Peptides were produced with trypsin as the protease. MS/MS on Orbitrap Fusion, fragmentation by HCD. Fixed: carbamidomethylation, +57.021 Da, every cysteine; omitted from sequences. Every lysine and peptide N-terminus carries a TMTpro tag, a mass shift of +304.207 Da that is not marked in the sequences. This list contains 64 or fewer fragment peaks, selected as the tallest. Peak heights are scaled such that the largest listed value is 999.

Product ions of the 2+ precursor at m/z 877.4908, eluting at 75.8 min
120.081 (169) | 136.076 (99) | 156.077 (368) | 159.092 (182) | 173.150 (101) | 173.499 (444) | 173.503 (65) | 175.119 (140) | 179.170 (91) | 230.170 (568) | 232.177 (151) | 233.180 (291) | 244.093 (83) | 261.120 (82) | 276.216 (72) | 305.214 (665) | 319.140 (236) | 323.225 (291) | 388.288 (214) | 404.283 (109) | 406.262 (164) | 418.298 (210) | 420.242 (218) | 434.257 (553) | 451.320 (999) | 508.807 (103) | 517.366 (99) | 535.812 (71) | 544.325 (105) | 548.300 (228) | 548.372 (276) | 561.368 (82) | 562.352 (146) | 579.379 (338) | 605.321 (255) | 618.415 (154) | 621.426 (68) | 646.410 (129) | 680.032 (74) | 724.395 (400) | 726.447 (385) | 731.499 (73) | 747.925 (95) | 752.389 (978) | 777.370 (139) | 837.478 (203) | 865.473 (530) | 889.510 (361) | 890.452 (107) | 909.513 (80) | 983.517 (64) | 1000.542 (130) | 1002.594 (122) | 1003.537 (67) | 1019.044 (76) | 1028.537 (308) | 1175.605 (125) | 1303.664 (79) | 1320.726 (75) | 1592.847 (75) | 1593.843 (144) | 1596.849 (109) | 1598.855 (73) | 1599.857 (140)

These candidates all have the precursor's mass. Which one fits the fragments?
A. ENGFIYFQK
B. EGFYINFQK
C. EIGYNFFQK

ENGFIYFQK, candidate A. b and y ions that find a matching peak: 14 for A, 8 for B and 8 for C.

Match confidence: 0.99
Fragment matches: 451.320 = y(1) | 752.389 = b(4) | 305.214 = cleaved tag | 434.257 = b(1) | 865.473 = b(5) | 724.395 = a(4) | 726.447 = y(3) | 889.510 = y(4) | 579.379 = y(2) | 1028.537 = b(6) | 605.321 = b(3) | 319.140 = int. NGF | 548.300 = b(2) | 837.478 = a(5) | 120.081 = imm. F | 406.262 = a(1) | 562.352 = y(2)-NH3 | 1000.542 = a(6) | 1175.605 = b(7) | 1002.594 = y(5) | 136.076 = imm. Y | 561.368 = y(2)-H2O | 1303.664 = b(8) | 1320.726 = y(8)